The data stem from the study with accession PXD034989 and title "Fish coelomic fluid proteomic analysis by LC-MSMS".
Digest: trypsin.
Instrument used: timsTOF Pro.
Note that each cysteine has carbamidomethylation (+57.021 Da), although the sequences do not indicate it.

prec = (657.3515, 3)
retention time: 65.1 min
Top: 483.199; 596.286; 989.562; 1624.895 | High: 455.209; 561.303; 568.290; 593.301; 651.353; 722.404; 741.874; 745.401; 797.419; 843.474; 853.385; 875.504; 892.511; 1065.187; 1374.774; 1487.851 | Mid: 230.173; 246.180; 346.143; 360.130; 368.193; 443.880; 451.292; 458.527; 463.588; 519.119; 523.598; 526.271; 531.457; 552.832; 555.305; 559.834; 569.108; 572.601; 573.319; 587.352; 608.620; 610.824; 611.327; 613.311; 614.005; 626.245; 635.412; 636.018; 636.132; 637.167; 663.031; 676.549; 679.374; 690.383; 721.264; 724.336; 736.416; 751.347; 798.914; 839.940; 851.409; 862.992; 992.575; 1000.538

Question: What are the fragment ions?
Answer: 246.180 = y2; 346.143 = b3; 455.209 = a4; 483.199 = b4; 568.290 = b10(2+); 596.286 = b5; 651.353 = parent-H2O(3+); 679.374 = y12-NH3(2+); 722.404 = y6; 724.336 = b6; 741.874 = b13(2+); 853.385 = b7; 892.511 = y8; 989.562 = y9; 1374.774 = y12; 1487.851 = y13; 1624.895 = y14

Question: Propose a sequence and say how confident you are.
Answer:
1. MDVHIQEKPGISFLEVK	0.99

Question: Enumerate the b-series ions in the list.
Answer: b3, b4, b5, b6, b7, b10 and b13.

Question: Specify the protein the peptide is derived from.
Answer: Inter-alpha-trypsin inhibitor heavy chain H3-like (LOC113110943, A0A6P6QBW9, Carassius auratus), residues 171 to 187 (other genes whose proteins hold it: 33).

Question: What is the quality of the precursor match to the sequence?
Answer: A theoretical m/z of 657.3520 puts the error at -0.8 ppm.

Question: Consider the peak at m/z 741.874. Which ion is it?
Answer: Assignment for m/z 741.874: b13(2+), i.e. the first 13 residues (MDVHIQEKPGISF), charge 2+.